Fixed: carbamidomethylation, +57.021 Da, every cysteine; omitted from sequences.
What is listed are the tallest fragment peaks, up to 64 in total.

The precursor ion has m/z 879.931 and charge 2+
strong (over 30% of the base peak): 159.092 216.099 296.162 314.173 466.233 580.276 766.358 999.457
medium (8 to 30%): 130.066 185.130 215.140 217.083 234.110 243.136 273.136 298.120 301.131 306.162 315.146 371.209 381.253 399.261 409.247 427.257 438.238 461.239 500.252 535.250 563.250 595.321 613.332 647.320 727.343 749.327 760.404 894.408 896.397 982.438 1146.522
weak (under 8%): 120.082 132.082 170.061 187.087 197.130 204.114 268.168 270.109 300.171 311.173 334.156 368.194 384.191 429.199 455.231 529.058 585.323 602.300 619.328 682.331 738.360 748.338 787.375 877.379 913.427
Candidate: EIALWFPDGPVNWQS
Conf.: 99%
Intensity explained: 67% | From protein: Nucleoside diphosphate kinase 1 (NDK1, P39207) | Location: 126-140 | Taxon: Arabidopsis thaliana | Observed mass: 1757.847 Da | Termini: one end was not made by the enzyme | Residues the ladder does not order: E1-I2, P7-D8, G9-W13, Q14-S15
Peaks accounted for: 234.11 y2 +QS, 787.38 y7, 999.46 y9 +PD, 1146.52 y10 +F, 243.14 b2 +EI, 314.17 b3 +A, 427.26 b4 +L, 613.33 b5 +W, 760.40 b6 +F, 216.10 y2-18, 217.08 y2-17, 982.44 y9-17, 296.16 b3-18, 409.25 b4-18, 595.32 b5-18, 215.14 a2, 399.26 a4, 185.13 internal IA, 197.13 internal PV, 270.11 internal PDG, 273.14 internal NW-28, 300.17 internal LW, 301.13 internal NW, 306.16 internal WF-28, 311.17 internal PVN, 315.15 internal WQ, 334.16 internal WF, 368.19 internal GPVN, 371.21 internal ALW, 466.23 internal PDGPV, 580.28 internal PDGPVN, 120.08 immonium F, 159.09 immonium W

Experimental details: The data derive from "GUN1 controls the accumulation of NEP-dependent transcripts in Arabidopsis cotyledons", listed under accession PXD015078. The sample was prepared from Arabidopsis thaliana. Enzymatic digestion was performed using trypsin. MS used: Q Exactive.